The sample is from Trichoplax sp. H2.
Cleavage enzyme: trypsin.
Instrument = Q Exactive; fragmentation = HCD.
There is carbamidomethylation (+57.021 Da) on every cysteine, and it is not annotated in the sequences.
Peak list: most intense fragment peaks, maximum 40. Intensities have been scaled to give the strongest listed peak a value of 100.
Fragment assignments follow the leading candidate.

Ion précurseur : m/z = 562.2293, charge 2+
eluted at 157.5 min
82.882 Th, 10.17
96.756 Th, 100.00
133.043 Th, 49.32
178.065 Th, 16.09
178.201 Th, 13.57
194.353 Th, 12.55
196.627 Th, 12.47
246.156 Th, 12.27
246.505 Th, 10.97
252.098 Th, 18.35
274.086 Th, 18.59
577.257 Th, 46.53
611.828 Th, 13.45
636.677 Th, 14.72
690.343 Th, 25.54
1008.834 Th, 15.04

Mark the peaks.
133.04 (imm(C(cam))); 246.16 (y2); 274.09 (b2); 577.26 (y5); 690.34 (y6)

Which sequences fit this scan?
(ac)-ACCLSDEAR, 0.99

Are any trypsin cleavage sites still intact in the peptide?
No missed cleavages.

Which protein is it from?
Guanine nucleotide-binding protein subunit alpha (TRIADDRAFT_64258, B3S7R3, Trichoplax adhaerens), residues 2 to 10.

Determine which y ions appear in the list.
y2, y5 and y6.